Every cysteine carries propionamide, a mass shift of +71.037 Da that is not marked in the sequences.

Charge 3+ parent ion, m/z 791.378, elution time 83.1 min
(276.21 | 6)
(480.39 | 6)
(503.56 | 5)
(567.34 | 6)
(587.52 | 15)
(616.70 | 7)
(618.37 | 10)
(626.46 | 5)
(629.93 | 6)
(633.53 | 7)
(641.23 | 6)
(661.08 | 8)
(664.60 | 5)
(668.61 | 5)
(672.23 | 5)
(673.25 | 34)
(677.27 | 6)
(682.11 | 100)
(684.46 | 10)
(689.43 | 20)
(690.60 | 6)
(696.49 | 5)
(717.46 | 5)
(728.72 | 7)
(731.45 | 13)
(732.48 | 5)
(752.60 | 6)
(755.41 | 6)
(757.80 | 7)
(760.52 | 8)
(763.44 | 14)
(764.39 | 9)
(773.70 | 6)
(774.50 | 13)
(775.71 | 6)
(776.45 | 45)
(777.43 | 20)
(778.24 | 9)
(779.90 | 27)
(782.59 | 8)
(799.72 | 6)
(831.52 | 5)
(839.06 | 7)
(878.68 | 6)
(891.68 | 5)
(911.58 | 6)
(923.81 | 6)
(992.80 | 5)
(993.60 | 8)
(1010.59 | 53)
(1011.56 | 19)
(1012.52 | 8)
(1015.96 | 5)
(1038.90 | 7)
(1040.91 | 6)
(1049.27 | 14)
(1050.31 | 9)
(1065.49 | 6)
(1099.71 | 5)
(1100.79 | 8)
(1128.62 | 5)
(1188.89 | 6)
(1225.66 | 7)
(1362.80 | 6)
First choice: YAFGQETNVPLNN(deam)FSADQVTR [50%]; YAFGQETNVPLN(deam)NFSADQVTR [45%]
Same sequence; the site is what is uncertain.
Protein's organism: Homo sapiens
Labelled peaks for the leading candidate: 276.21 = y2, 618.37 = y5, 689.43 = y6, 776.45 = y7, 633.53 = y11 2+, 1362.80 = y12, 682.11 = y12 2+, 731.45 = y13 2+, 839.06 = y15 2+, 567.34 = b5, 696.49 = b6, 911.58 = b8, 1010.59 = b9, 1049.27 = b19 2+, 1099.71 = b20 2+, 993.60 = b9-NH3, 673.25 = y12-H2O 2+ or y12-NH3 2+, 690.60 = y6 M+1, 777.43 = y7 M+1, 1011.56 = b9 M+1

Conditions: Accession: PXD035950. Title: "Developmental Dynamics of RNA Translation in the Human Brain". The biological source of the sample is Homo sapiens. Sample details: material: neurons. The peptides come from proteins digested with trypsin. Fragmentation: CID; instrument: LTQ Orbitrap Velos. Expect fragment mass errors of up to 0.5 m/z.